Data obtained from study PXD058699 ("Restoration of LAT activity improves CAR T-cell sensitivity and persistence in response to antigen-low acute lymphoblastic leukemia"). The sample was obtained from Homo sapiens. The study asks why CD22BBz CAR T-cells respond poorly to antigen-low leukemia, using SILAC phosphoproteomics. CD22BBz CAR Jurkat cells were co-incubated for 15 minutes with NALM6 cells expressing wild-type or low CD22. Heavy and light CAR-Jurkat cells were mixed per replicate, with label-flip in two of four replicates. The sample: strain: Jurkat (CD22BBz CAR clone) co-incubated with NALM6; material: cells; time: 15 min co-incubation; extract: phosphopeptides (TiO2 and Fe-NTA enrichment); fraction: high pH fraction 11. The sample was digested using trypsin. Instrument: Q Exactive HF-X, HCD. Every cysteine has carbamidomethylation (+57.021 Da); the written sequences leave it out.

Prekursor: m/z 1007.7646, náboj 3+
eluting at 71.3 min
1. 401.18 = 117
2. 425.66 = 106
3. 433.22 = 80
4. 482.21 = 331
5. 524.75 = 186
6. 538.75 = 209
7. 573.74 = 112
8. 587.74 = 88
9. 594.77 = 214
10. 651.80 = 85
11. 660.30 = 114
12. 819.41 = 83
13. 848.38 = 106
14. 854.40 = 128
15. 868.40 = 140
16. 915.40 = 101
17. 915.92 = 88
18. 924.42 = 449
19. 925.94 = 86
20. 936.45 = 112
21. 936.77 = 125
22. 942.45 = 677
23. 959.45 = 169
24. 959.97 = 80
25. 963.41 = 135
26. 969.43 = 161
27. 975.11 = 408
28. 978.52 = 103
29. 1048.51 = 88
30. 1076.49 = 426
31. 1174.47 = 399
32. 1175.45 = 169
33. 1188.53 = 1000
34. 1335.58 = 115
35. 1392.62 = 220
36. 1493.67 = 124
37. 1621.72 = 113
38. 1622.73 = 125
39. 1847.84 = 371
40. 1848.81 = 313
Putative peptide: REDS[Phospho]RGS[Phospho]LIPEGATGFPDQGNTGENTR
ID confidence: 0.90
Modified residues: phosphorylation on S4 and phosphorylation on S7
Theoretical neutral mass: 3020.2663 Da
Error: +1.9 ppm
Matched intensity: 64%
Protein: Dedicator of cytokinesis protein 11 (DOCK11, Q5JSL3)
Residues: 1234-1260
Labelled peaks: b3 at 401.18; b7-H3PO4²⁺ at 425.66; b8-H3PO4²⁺ at 482.21; b9-H3PO4²⁺ at 538.75; b9²⁺ at 587.74; y11²⁺ at 594.77; b11-H3PO4²⁺ at 651.80; y6-NH3 at 660.30; b16-H3PO4²⁺ at 868.40; y18-H2O²⁺ at 915.40; y18²⁺ at 924.42; b8-H3PO4 at 963.41; prec-H3PO4³⁺ at 975.11; b9-H3PO4 at 1076.49; b9 at 1174.47; y11 at 1188.53; y13 at 1392.62; y14 at 1493.67; y16 at 1621.72; y16 M+1 at 1622.73; y18 at 1847.84